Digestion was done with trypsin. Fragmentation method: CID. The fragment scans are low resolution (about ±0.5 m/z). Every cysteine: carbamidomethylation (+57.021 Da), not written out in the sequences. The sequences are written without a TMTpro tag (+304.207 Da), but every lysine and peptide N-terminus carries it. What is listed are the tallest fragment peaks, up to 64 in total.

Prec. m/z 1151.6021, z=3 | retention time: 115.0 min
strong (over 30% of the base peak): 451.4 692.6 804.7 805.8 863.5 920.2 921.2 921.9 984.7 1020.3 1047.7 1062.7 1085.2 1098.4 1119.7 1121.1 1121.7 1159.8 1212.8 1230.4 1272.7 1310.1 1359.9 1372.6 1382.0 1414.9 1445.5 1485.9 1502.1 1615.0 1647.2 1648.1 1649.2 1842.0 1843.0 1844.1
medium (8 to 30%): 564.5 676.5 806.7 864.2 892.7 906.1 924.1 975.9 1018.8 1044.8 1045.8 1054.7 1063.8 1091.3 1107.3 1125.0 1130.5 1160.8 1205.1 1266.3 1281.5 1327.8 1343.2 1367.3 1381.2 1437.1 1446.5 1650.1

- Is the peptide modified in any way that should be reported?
  No, none to report.

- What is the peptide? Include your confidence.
  LGNLQTLDLSHNDIEASDCCSLQLK (99%)

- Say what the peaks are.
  {"y(1)": 451.4, "y(2)": 564.5, "y(3)": 692.6, "y(4)": 805.8, "y(4) isotope": 806.7, "b(13)++": 863.5, "y(5)": 892.7, "b(14)++": 920.2, "y(13)++": 921.9, "b(15)-H2O++": 975.9, "b(15)++": 984.7, "b(16)++": 1020.3, "b(7)": 1044.8, "y(15)++": 1047.7, "b(17)-H2O++": 1054.7, "y(16)++": 1091.3, "b(18)++": 1121.1, "b(8)": 1159.8, "b(8) isotope": 1160.8, "y(18)++": 1205.1, "y(7)": 1212.8, "b(20)++": 1281.5, "y(8)": 1327.8, "b(10)": 1359.9, "y(21)-H2O++": 1367.3, "b(22)++": 1381.2, "y(9)": 1414.9, "b(23)++": 1445.5, "y(10)": 1485.9, "b(24)++": 1502.1, "y(11)": 1615.0}

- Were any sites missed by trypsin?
  No missed sites.

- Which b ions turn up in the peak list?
  b7, b8, b10, b13, b14, b15, b16, b18, b20, b22, b23 and b24.